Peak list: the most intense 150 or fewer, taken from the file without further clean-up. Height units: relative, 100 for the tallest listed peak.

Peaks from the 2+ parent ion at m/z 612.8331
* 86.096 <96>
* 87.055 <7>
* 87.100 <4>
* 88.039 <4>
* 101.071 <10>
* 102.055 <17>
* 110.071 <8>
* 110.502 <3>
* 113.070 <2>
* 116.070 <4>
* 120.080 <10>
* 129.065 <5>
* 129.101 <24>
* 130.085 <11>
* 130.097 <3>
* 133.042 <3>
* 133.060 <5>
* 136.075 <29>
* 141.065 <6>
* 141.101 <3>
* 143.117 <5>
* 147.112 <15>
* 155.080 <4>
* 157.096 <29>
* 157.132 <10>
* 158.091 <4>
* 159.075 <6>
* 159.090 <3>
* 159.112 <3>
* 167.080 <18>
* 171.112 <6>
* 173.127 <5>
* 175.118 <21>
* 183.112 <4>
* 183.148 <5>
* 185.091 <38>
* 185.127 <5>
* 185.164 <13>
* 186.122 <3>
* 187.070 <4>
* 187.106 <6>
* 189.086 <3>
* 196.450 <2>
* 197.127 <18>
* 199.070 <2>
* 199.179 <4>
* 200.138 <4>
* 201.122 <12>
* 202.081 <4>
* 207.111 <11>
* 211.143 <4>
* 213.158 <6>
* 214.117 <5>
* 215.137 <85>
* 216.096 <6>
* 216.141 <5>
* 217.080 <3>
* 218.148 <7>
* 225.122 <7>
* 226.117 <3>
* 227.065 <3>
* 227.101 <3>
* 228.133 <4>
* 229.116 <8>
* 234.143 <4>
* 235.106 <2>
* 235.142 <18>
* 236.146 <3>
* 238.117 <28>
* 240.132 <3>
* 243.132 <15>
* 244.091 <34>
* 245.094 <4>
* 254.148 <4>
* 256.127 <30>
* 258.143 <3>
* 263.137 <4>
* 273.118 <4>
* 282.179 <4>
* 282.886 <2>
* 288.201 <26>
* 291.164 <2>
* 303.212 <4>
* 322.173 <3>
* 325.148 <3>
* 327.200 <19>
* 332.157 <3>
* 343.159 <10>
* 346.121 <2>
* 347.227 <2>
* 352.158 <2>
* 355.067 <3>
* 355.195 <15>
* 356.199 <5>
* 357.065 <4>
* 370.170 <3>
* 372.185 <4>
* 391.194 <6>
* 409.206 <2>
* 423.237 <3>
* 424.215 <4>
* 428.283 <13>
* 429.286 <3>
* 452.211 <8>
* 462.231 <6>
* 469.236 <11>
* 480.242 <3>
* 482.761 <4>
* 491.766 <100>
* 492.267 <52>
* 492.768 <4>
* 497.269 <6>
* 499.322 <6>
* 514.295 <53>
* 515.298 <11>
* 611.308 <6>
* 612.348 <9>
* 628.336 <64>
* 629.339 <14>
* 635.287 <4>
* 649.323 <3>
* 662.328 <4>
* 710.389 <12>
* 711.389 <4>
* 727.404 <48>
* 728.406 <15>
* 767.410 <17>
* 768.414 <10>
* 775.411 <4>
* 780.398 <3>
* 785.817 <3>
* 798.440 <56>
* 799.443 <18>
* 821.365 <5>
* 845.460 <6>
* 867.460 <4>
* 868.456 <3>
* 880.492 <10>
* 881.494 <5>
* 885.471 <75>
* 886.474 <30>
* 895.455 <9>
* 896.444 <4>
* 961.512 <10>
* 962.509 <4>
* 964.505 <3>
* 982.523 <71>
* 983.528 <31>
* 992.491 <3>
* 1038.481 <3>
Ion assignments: 175.118 is y1 +R, 288.201 is y2 +L, 514.295 is y4 +PE, 628.336 is y5 +N, 727.404 is y6 +V, 798.440 is y7 +A, 885.471 is y8 +S, 982.523 is y9 +P, 491.766 is y9²⁺, 243.132 is b2 +EL, 158.091 is y1-NH3, 497.269 is y4-NH3, 867.460 is y8-H2O, 964.505 is y9-H2O, 482.761 is y9-H2O²⁺, 225.122 is b2-H2O, 322.173 is b3-H2O, 409.206 is b4-H2O, 480.242 is b5-H2O, 102.055 is a1, 215.137 is a2, 141.065 is SA-H2O internal, 143.117 is AV-CO internal, 157.096 is PS-CO internal, 159.075 is SA internal, 167.080 is PS-H2O internal, 171.112 is AV internal, 183.148 is LP-CO internal, 185.091 is PS internal, 186.122 is VN-CO internal, 211.143 is LP internal, 214.117 is VN internal, 227.101 is PE internal, 238.117 is PSA-H2O internal, 240.132 is SAV-H2O internal, 256.127 is PSA internal, 258.143 is SAV internal, 355.195 is PSAV internal, 372.185 is SAVN internal, 469.236 is PSAVN internal, 86.096 is L/I immonium, 87.055 is N immonium, 87.100 is L/I immonium isotope, 216.141 is a2 isotope, 356.199 is PSAV internal isotope, 492.267 is y9²⁺ isotope, 492.768 is y9²⁺ 2nd isotope, 515.298 is y4 isotope, 629.339 is y5 isotope, 728.406 is y6 isotope, 799.443 is y7 isotope, 868.456 is y8-H2O isotope, 886.474 is y8 isotope, 983.528 is y9 isotope
Top candidate: ELPSAVNPELR, 0.99
PTMs: none
Formula: C53H89N15O18
Monoisotopic mass: 1223.6510 Da
Intensity explained: 65%
Bonds covered: 8 of 10
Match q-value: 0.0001
Precursor neutral mass: 1223.652 Da
Order taken from the database: E1-L2, P8-E9

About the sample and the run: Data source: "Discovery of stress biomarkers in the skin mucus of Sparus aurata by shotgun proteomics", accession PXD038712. The sample is from Sparus aurata. Experimental condition: material: skin mucus; treatment: hypoxia. Enzyme used for proteolysis: trypsin. Spectra were acquired on Q Exactive.